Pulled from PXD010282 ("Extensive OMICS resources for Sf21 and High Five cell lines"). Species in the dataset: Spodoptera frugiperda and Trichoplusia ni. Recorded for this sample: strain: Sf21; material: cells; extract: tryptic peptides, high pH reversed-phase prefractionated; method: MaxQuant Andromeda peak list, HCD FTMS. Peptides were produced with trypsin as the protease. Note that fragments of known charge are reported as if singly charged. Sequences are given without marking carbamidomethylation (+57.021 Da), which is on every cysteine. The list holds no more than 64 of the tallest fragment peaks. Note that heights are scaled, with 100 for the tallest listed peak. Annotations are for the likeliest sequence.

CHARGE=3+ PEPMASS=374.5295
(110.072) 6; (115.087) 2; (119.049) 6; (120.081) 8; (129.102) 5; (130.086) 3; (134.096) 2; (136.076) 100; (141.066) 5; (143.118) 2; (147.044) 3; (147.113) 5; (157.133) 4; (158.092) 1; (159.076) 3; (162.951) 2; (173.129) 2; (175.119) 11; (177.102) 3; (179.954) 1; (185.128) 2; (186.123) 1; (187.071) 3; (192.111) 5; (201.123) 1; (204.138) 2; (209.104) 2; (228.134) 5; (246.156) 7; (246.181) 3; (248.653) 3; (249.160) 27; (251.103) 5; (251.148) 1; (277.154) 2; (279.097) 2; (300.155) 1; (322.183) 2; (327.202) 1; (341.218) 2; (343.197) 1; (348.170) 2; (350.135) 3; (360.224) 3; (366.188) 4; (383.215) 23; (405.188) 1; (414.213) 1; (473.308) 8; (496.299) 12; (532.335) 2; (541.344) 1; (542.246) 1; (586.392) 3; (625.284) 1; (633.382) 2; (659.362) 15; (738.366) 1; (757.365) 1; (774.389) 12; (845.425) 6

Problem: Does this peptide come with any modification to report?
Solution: No, none to report.

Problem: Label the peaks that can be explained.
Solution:
y1 +R: 175.119
y2 +A: 246.156
y3 +H: 383.215
y3^2+: 192.111
y4 +I: 496.299
y4^2+: 248.653
y5 +Y: 659.362
y6 +D: 774.389
y7 +A: 845.425
b2 +YI: 277.154
y1-NH3: 158.092
y3-NH3: 366.188
y6-NH3: 757.365
y7-H2O^2+: 414.213
a2: 249.160
int IA-CO: 157.133
int AD-CO: 159.076
int IA: 185.128
int AD: 187.071
int HA: 209.104
int DY-CO: 251.103
int IH: 251.148
int DY: 279.097
int IAD: 300.155
int ADY: 350.135
imm(H): 110.072
imm(Y): 136.076

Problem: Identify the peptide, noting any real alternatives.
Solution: YIADYIHAR [0.99]

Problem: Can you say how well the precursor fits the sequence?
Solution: Taking 374.5295 as the calculated m/z, the error equals +0.1 ppm.

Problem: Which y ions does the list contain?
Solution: y1, y2, y3, y4, y5, y6 and y7.